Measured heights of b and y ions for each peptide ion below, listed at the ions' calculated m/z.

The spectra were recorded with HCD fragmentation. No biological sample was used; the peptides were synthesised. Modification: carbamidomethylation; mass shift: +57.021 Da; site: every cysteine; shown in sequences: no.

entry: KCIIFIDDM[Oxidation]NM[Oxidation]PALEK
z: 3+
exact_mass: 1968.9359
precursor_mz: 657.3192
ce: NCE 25
m/e intensity Annotation
147.1128 21 y1
276.1554 35 y2
279.1683 4 y5²⁺
289.1329 1 b2
331.6884 1 b5²⁺
352.6860 2 y6²⁺
388.2304 2 b6²⁺
389.2395 20 y3
402.2169 9 b3
409.7075 7 y7²⁺
460.2766 3 y4
483.2252 13 y8²⁺
503.2573 5 b8²⁺
515.3010 34 b4
540.7386 14 y9²⁺
557.3293 100 y5
576.7750 4 b9²⁺
598.2521 15 y10²⁺
633.7965 7 b10²⁺
654.7941 10 y11²⁺
662.3694 57 b5
704.3647 17 y6
707.3142 29 b11²⁺
728.3284 9 y12²⁺
775.4535 40 b6
784.8704 4 y13²⁺
791.3591 6 b13²⁺
818.4077 29 y7
847.9012 3 b14²⁺
890.4804 18 b7
912.4225 2 b15²⁺
965.4431 6 y8
1005.5074 15 b8
1080.4700 8 y9
1152.5427 6 b9
1195.4969 17 y10
1266.5857 4 b10
1413.6211 2 b11

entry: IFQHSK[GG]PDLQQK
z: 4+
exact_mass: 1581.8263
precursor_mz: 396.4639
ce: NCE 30
m/e intensity Annotation
147.1128 33 y1
258.6606 6 y4²⁺
261.1598 10 b2
263.6423 3 b4²⁺
275.1714 27 y2
353.1927 4 y8³⁺
356.5138 2 b8³⁺
364.7005 52 y6²⁺
389.2183 3 b3
403.2299 21 y3
485.7694 2 y7²⁺
490.5880 6 y11³⁺
516.3140 50 y4
526.2772 6 b4
529.2855 3 y8²⁺
534.2671 11 b8²⁺
590.8091 2 b9²⁺
597.8149 15 y9²⁺
613.3093 6 b5
631.3409 30 y5
728.3937 100 y6
855.4471 6 b6
1057.5636 2 y8
1067.5269 4 b8

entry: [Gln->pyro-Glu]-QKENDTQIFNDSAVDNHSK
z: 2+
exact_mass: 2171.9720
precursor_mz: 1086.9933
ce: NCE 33
m/e intensity Annotation
147.1128 7 y1
234.1448 19 y2
240.1343 27 b2
369.1768 21 b3
371.2037 47 y3
483.2198 32 b4
485.2467 75 y4
598.2467 67 b5
600.2736 63 y5
601.2778 11 b10²⁺
699.3420 35 y6
702.3073 3 b12²⁺
770.3792 19 y7
827.3530 34 b7
857.4112 57 y8
940.4371 25 b8
967.4297 3 y17²⁺
970.4245 6 b17²⁺
972.4381 35 y9
1013.9405 4 b18²⁺
1201.5483 6 b10
1233.5494 100 y11
1316.5753 9 b11
1346.6335 43 y12
1474.6921 15 y13
1575.7397 16 y14
1688.7399 8 b15

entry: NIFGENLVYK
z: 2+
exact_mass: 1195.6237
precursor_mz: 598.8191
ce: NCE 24
m/e intensity Annotation
147.1128 2 y1
228.1343 37 b2
310.1761 5 y2
375.2027 8 b3
409.2445 2 y3
485.2556 7 y8²⁺
541.7977 2 y9²⁺
636.3715 3 y5
765.4141 3 y6
822.4356 27 y7
969.5040 100 y8

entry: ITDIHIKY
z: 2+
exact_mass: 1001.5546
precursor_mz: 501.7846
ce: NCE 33
m/e intensity Annotation
182.0812 33 y1
215.1390 29 b2
280.6632 2 y4²⁺
310.1761 35 y2
330.1660 15 b3
337.2052 6 y5²⁺
394.7187 6 y6²⁺
423.2602 16 y3
443.2500 4 b4
445.2425 28 y7²⁺
560.3191 37 y4
580.3090 97 b5
673.4032 31 y5
693.3930 9 b6
788.4301 54 y6
889.4778 100 y7

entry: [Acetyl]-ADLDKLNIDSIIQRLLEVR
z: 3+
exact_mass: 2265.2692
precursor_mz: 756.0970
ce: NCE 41
m/e intensity Annotation
175.1190 38 y1
229.0819 15 b2
274.1874 60 y2
342.1660 11 b3
393.2532 1 y6²⁺
403.2299 3 y3
513.8246 2 y8²⁺
516.3140 3 y4
570.3666 3 y9²⁺
613.8826 100 y10²⁺
629.3981 9 y5
671.3961 35 y11²⁺
698.3719 7 b6
727.9381 12 y12²⁺
784.9596 24 y13²⁺
812.4149 3 b7
841.5016 20 y14²⁺
905.5491 7 y15²⁺
963.0626 7 y16²⁺
1226.7579 3 y10